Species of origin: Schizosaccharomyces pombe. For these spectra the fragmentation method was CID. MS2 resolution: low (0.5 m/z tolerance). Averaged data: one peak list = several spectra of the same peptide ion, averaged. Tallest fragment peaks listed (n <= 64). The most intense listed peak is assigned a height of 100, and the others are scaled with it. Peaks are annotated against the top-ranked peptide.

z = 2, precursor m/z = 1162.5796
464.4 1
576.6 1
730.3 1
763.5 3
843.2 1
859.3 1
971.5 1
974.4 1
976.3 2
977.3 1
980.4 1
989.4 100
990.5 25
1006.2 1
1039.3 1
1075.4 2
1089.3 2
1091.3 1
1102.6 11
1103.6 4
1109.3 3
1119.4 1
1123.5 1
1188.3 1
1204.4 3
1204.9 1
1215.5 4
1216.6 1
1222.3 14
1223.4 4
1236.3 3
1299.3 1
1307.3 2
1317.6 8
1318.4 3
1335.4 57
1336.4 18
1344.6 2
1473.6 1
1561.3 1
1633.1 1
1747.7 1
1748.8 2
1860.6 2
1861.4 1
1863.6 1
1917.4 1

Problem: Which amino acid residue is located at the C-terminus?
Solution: Lysine (K).

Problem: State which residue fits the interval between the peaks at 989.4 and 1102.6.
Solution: The interval measures 113.2 and matches leucine or isoleucine (L/I), residue mass 113.1.

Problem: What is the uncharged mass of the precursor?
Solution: Computed: 2323.145 Da. Method: (m/z − 1.00728) × 2.

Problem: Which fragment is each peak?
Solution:
763.5	y6
989.4	y8
1102.6	y9
1215.5	y10
1748.8	y14
1109.3	b9
1222.3	b10
1335.4	b11
1747.7	b14
1204.4	b10-H2O
1317.6	b11-H2O
990.5	y8 M+1
1103.6	y9 M+1
1216.6	y10 M+1
1223.4	b10 M+1
1318.4	b11-H2O M+1
1336.4	b11 M+1

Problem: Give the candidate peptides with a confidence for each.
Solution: VFITDDC[+57.0215]EELIPEWLGFIK - 0.99

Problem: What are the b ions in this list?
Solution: b9, b10, b11 and b14.

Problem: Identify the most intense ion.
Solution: m/z 989.4 is y8: the last 8 residues (PEWLGFIK), charge 1+.